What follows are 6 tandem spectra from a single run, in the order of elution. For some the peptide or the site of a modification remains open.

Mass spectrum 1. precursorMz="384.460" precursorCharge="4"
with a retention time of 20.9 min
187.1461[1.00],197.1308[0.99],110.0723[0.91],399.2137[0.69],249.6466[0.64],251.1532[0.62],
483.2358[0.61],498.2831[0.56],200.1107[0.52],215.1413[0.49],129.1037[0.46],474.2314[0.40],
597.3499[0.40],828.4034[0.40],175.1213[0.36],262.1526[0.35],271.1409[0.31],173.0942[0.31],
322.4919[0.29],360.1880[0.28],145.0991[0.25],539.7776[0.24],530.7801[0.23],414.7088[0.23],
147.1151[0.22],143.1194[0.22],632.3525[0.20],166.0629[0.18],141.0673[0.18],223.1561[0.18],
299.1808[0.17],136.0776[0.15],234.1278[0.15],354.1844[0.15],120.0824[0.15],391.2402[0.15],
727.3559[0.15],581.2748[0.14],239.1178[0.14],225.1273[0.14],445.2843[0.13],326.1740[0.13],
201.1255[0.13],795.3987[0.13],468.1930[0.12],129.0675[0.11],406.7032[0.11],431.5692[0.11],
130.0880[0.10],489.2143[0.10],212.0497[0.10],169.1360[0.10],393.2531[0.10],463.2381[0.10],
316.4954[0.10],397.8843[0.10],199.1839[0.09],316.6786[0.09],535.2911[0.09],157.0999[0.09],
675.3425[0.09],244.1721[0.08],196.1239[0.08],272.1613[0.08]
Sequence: ELTILHTNDVHSR
Certainty: 99%
Mods: none; From protein: 5'-nucleotidase (NT5E, P21589); Taxon: Homo sapiens
Fragment ions:
187.1461[1.00] ?,197.1308[0.99] ?,110.0723[0.91] imm(H),399.2137[0.69] y3,249.6466[0.64] y4++,251.1532[0.62] LH internal,
483.2358[0.61] y8++,498.2831[0.56] y4,200.1107[0.52] y3++,215.1413[0.49] a2,129.1037[0.46] ?,474.2314[0.40] y8-H2O++,
597.3499[0.40] ?,828.4034[0.40] y7,175.1213[0.36] y1,262.1526[0.35] y2,271.1409[0.31] ?,173.0942[0.31] ?,
322.4919[0.29] y8+++,360.1880[0.28] y9+++,145.0991[0.25] ?,539.7776[0.24] y9++,530.7801[0.23] ?,414.7088[0.23] y7++,
147.1151[0.22] ?,143.1194[0.22] ?,632.3525[0.20] ?,166.0629[0.18] ?,141.0673[0.18] ?,223.1561[0.18] LH-CO internal,
299.1808[0.17] ?,136.0776[0.15] ?,234.1278[0.15] ?,354.1844[0.15] ?,120.0824[0.15] ?,391.2402[0.15] ?,
727.3559[0.15] y6,581.2748[0.14] ?,239.1178[0.14] HT internal,225.1273[0.14] b2-H2O,445.2843[0.13] ?,326.1740[0.13] b3-H2O,
201.1255[0.13] ?,795.3987[0.13] ?,468.1930[0.12] ?,129.0675[0.11] ?,406.7032[0.11] ?,431.5692[0.11] y11+++,
130.0880[0.10] ?,489.2143[0.10] ?,212.0497[0.10] ?,169.1360[0.10] ?,393.2531[0.10] ?,463.2381[0.10] ?,
316.4954[0.10] ?,397.8843[0.10] y10+++,199.1839[0.09] ?,316.6786[0.09] ?,535.2911[0.09] ?,157.0999[0.09] ?,
675.3425[0.09] ?,244.1721[0.08] ?,196.1239[0.08] ?,272.1613[0.08] ?

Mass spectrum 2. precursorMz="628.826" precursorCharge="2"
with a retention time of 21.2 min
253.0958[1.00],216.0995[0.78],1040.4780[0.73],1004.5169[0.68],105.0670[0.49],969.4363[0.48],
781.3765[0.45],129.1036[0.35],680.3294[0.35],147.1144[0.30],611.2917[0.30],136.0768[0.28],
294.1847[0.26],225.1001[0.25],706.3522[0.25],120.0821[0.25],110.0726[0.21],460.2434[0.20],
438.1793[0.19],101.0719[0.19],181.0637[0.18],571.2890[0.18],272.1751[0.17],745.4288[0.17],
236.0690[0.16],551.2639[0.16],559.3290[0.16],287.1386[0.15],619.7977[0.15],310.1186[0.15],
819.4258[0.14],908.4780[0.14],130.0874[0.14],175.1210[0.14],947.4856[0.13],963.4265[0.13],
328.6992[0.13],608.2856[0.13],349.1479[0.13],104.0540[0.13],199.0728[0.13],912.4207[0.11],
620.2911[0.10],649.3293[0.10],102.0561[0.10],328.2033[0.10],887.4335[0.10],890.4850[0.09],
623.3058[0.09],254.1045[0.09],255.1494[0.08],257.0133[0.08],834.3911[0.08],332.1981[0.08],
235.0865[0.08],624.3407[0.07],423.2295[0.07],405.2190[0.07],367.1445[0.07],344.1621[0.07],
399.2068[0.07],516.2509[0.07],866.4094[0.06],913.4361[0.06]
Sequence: YGQYSVGGIGQK
Certainty: 80%
Fragment ions:
253.0958[1.00] ?,216.0995[0.78] ?,1040.4780[0.73] ?,1004.5169[0.68] ?,105.0670[0.49] ?,969.4363[0.48] ?,
781.3765[0.45] ?,129.1036[0.35] y1-H2O,680.3294[0.35] ?,147.1144[0.30] y1,611.2917[0.30] ?,136.0768[0.28] imm(Y),
294.1847[0.26] ?,225.1001[0.25] ?,706.3522[0.25] ?,120.0821[0.25] ?,110.0726[0.21] ?,460.2434[0.20] ?,
438.1793[0.19] ?,101.0719[0.19] imm(Q),181.0637[0.18] ?,571.2890[0.18] ?,272.1751[0.17] ?,745.4288[0.17] y8,
236.0690[0.16] ?,551.2639[0.16] ?,559.3290[0.16] y6,287.1386[0.15] ?,619.7977[0.15] ?,310.1186[0.15] ?,
819.4258[0.14] ?,908.4780[0.14] y9,130.0874[0.14] y1-NH3,175.1210[0.14] ?,947.4856[0.13] ?,963.4265[0.13] ?,
328.6992[0.13] ?,608.2856[0.13] ?,349.1479[0.13] b3,104.0540[0.13] ?,199.0728[0.13] ?,912.4207[0.11] ?,
620.2911[0.10] ?,649.3293[0.10] ?,102.0561[0.10] ?,328.2033[0.10] ?,887.4335[0.10] ?,890.4850[0.09] y9-H2O,
623.3058[0.09] ?,254.1045[0.09] ?,255.1494[0.08] ?,257.0133[0.08] ?,834.3911[0.08] ?,332.1981[0.08] y3,
235.0865[0.08] ?,624.3407[0.07] ?,423.2295[0.07] ?,405.2190[0.07] ?,367.1445[0.07] ?,344.1621[0.07] ?,
399.2068[0.07] ?,516.2509[0.07] ?,866.4094[0.06] ?,913.4361[0.06] ?

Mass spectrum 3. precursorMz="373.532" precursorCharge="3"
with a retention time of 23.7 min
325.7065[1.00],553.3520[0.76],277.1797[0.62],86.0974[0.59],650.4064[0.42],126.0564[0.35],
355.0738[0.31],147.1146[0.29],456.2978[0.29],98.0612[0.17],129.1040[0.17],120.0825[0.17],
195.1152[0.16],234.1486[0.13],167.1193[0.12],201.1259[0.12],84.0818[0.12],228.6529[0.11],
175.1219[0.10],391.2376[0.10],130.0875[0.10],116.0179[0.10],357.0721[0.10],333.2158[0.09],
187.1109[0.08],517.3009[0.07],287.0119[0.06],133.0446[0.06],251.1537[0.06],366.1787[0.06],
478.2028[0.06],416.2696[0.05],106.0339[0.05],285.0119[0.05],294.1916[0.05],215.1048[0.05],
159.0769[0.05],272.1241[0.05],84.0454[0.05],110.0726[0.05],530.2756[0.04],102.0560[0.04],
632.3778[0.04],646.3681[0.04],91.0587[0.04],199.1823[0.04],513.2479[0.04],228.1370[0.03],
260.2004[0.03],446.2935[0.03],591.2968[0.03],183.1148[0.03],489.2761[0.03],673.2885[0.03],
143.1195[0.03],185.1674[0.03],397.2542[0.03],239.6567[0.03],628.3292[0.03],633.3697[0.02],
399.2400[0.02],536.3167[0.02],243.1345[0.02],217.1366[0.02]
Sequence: IHDFC(cam)LVSK
Certainty: 95%
Mods: carbamidomethylation on C5; From protein: Kunitz-type protease inhibitor 2 (SPINT2, O43291); Taxon: Homo sapiens
Fragment ions:
325.7065[1.00] ?,553.3520[0.76] ?,277.1797[0.62] ?,86.0974[0.59] imm(L/I),650.4064[0.42] ?,126.0564[0.35] ?,
355.0738[0.31] ?,147.1146[0.29] y1,456.2978[0.29] ?,98.0612[0.17] ?,129.1040[0.17] y1-H2O,120.0825[0.17] imm(F),
195.1152[0.16] ?,234.1486[0.13] y2,167.1193[0.12] ?,201.1259[0.12] ?,84.0818[0.12] imm(K-NH3),228.6529[0.11] ?,
175.1219[0.10] ?,391.2376[0.10] ?,130.0875[0.10] y1-NH3,116.0179[0.10] ?,357.0721[0.10] ?,333.2158[0.09] y3,
187.1109[0.08] ?,517.3009[0.07] ?,287.0119[0.06] ?,133.0446[0.06] imm(C(cam)),251.1537[0.06] b2,366.1787[0.06] b3,
478.2028[0.06] ?,416.2696[0.05] ?,106.0339[0.05] ?,285.0119[0.05] ?,294.1916[0.05] ?,215.1048[0.05] ?,
159.0769[0.05] ?,272.1241[0.05] ?,84.0454[0.05] ?,110.0726[0.05] imm(H),530.2756[0.04] ?,102.0560[0.04] ?,
632.3778[0.04] ?,646.3681[0.04] ?,91.0587[0.04] ?,199.1823[0.04] ?,513.2479[0.04] b4,228.1370[0.03] ?,
260.2004[0.03] ?,446.2935[0.03] y4,591.2968[0.03] ?,183.1148[0.03] ?,489.2761[0.03] ?,673.2885[0.03] b5,
143.1195[0.03] ?,185.1674[0.03] ?,397.2542[0.03] ?,239.6567[0.03] ?,628.3292[0.03] ?,633.3697[0.02] ?,
399.2400[0.02] ?,536.3167[0.02] ?,243.1345[0.02] ?,217.1366[0.02] ?

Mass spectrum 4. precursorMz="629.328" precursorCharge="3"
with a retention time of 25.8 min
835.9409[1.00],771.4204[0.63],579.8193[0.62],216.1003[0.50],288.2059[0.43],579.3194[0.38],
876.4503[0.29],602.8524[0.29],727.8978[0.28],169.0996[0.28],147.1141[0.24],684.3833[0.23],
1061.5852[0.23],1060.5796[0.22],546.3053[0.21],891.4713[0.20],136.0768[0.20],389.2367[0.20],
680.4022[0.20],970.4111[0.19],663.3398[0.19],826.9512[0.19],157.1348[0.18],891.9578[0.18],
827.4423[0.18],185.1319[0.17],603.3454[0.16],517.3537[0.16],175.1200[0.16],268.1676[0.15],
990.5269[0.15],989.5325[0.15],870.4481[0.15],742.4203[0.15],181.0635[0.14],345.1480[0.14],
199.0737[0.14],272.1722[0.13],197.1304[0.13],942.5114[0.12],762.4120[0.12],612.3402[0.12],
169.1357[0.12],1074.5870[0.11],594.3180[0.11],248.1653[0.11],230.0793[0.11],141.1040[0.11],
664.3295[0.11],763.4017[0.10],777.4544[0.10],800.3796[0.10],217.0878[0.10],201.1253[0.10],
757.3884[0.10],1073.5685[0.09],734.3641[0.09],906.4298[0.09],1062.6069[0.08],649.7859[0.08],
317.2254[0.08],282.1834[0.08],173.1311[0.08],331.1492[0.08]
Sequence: SQESSYIATQYSLRPR
Certainty: 99%
Mods: none; From protein: Delta(14)-sterol reductase LBR (LBR, Q14739); Taxon: Homo sapiens
Fragment ions:
835.9409[1.00] y14++,771.4204[0.63] y13++,579.8193[0.62] ?,216.1003[0.50] b2,288.2059[0.43] ?,579.3194[0.38] ?,
876.4503[0.29] ?,602.8524[0.29] y10++,727.8978[0.28] y12++,169.0996[0.28] ?,147.1141[0.24] ?,684.3833[0.23] y11++,
1061.5852[0.23] ?,1060.5796[0.22] ?,546.3053[0.21] y9++,891.4713[0.20] y15-NH3++,136.0768[0.20] imm(Y),389.2367[0.20] ?,
680.4022[0.20] ?,970.4111[0.19] ?,663.3398[0.19] ?,826.9512[0.19] ?,157.1348[0.18] ?,891.9578[0.18] ?,
827.4423[0.18] ?,185.1319[0.17] ?,603.3454[0.16] ?,517.3537[0.16] ?,175.1200[0.16] y1,268.1676[0.15] ?,
990.5269[0.15] ?,989.5325[0.15] ?,870.4481[0.15] ?,742.4203[0.15] ?,181.0635[0.14] ?,345.1480[0.14] b3,
199.0737[0.14] b2-NH3,272.1722[0.13] y2,197.1304[0.13] ?,942.5114[0.12] ?,762.4120[0.12] y13-H2O++,612.3402[0.12] ?,
169.1357[0.12] ?,1074.5870[0.11] y9-NH3,594.3180[0.11] ?,248.1653[0.11] ?,230.0793[0.11] ?,141.1040[0.11] ?,
664.3295[0.11] ?,763.4017[0.10] ?,777.4544[0.10] ?,800.3796[0.10] ?,217.0878[0.10] ?,201.1253[0.10] ?,
757.3884[0.10] ?,1073.5685[0.09] ?,734.3641[0.09] ?,906.4298[0.09] ?,1062.6069[0.08] ?,649.7859[0.08] ?,
317.2254[0.08] ?,282.1834[0.08] ?,173.1311[0.08] ?,331.1492[0.08] ?

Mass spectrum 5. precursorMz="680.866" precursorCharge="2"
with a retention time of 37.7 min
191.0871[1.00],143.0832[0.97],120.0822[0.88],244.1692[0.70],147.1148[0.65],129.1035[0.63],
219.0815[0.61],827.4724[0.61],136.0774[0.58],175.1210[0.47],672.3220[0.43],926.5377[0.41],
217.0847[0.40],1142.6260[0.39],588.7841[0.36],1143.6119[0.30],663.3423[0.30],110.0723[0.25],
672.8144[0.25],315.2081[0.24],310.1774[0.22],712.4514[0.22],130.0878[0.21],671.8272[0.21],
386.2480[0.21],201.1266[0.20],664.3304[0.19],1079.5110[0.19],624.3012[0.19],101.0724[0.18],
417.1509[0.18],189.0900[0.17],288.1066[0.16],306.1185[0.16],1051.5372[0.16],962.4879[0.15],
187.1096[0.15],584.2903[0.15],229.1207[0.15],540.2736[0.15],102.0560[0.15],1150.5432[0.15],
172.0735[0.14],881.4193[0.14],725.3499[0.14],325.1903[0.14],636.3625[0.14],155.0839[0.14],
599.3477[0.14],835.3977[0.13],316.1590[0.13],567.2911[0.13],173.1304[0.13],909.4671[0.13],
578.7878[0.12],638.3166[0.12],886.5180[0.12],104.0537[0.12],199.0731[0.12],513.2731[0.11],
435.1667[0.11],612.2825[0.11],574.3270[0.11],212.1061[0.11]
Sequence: GGSLC(cam)HILAAAYK
Certainty: 75%
Fragment ions:
191.0871[1.00] ?,143.0832[0.97] ?,120.0822[0.88] ?,244.1692[0.70] ?,147.1148[0.65] y1,129.1035[0.63] y1-H2O,
219.0815[0.61] ?,827.4724[0.61] ?,136.0774[0.58] imm(Y),175.1210[0.47] ?,672.3220[0.43] ?,926.5377[0.41] ?,
217.0847[0.40] ?,1142.6260[0.39] ?,588.7841[0.36] ?,1143.6119[0.30] ?,663.3423[0.30] ?,110.0723[0.25] imm(H),
672.8144[0.25] ?,315.2081[0.24] ?,310.1774[0.22] y2,712.4514[0.22] ?,130.0878[0.21] y1-NH3,671.8272[0.21] ?,
386.2480[0.21] ?,201.1266[0.20] ?,664.3304[0.19] ?,1079.5110[0.19] ?,624.3012[0.19] ?,101.0724[0.18] ?,
417.1509[0.18] ?,189.0900[0.17] ?,288.1066[0.16] ?,306.1185[0.16] ?,1051.5372[0.16] b11,962.4879[0.15] b10-H2O,
187.1096[0.15] ?,584.2903[0.15] ?,229.1207[0.15] ?,540.2736[0.15] ?,102.0560[0.15] ?,1150.5432[0.15] ?,
172.0735[0.14] ?,881.4193[0.14] ?,725.3499[0.14] b7,325.1903[0.14] ?,636.3625[0.14] ?,155.0839[0.14] ?,
599.3477[0.14] ?,835.3977[0.13] ?,316.1590[0.13] ?,567.2911[0.13] ?,173.1304[0.13] ?,909.4671[0.13] b9,
578.7878[0.12] ?,638.3166[0.12] ?,886.5180[0.12] y8,104.0537[0.12] ?,199.0731[0.12] ?,513.2731[0.11] ?,
435.1667[0.11] ?,612.2825[0.11] ?,574.3270[0.11] ?,212.1061[0.11] ?

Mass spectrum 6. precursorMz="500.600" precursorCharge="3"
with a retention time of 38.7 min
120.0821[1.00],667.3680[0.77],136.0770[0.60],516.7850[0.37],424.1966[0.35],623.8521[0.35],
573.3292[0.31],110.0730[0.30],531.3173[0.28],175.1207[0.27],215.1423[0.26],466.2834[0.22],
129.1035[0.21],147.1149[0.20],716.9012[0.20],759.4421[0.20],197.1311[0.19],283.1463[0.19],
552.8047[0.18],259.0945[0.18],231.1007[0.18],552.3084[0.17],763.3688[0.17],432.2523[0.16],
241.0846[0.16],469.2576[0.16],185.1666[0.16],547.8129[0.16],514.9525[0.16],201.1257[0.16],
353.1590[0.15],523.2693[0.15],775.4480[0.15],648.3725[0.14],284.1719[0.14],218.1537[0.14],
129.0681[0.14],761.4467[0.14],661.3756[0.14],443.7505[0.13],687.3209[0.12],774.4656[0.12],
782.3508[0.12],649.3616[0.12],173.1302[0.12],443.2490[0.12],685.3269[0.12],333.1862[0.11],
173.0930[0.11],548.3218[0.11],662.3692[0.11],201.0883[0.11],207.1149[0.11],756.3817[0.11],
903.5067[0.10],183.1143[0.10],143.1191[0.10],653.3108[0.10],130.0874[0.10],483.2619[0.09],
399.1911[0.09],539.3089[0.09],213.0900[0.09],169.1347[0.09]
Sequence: EEFYGLLQHVHK
Certainty: 90%
Mods: none; From protein: Partitioning defective 6 homolog beta (PARD6B, Q9BYG5); Taxon: Homo sapiens
Fragment ions:
120.0821[1.00] imm(F),667.3680[0.77] ?,136.0770[0.60] imm(Y),516.7850[0.37] ?,424.1966[0.35] ?,623.8521[0.35] ?,
573.3292[0.31] ?,110.0730[0.30] imm(H),531.3173[0.28] ?,175.1207[0.27] ?,215.1423[0.26] ?,466.2834[0.22] y8++,
129.1035[0.21] y1-H2O,147.1149[0.20] y1,716.9012[0.20] ?,759.4421[0.20] ?,197.1311[0.19] ?,283.1463[0.19] ?,
552.8047[0.18] ?,259.0945[0.18] b2,231.1007[0.18] a2,552.3084[0.17] ?,763.3688[0.17] ?,432.2523[0.16] ?,
241.0846[0.16] b2-H2O,469.2576[0.16] ?,185.1666[0.16] ?,547.8129[0.16] y9++,514.9525[0.16] ?,201.1257[0.16] ?,
353.1590[0.15] ?,523.2693[0.15] ?,775.4480[0.15] ?,648.3725[0.14] y5,284.1719[0.14] y2,218.1537[0.14] ?,
129.0681[0.14] ?,761.4467[0.14] y6,661.3756[0.14] ?,443.7505[0.13] ?,687.3209[0.12] ?,774.4656[0.12] ?,
782.3508[0.12] ?,649.3616[0.12] ?,173.1302[0.12] ?,443.2490[0.12] ?,685.3269[0.12] ?,333.1862[0.11] ?,
173.0930[0.11] ?,548.3218[0.11] ?,662.3692[0.11] ?,201.0883[0.11] ?,207.1149[0.11] ?,756.3817[0.11] ?,
903.5067[0.10] ?,183.1143[0.10] ?,143.1191[0.10] ?,653.3108[0.10] ?,130.0874[0.10] y1-NH3,483.2619[0.09] ?,
399.1911[0.09] ?,539.3089[0.09] y9-NH3++,213.0900[0.09] ?,169.1347[0.09] ?

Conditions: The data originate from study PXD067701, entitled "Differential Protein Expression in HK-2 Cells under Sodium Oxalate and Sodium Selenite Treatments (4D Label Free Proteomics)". Sampled organism(s): Homo sapiens. Sample details: strain: HK-2; material: cells. Protein digestion was performed with trypsin. Fragmentation by HCD; spectra measured on Q Exactive.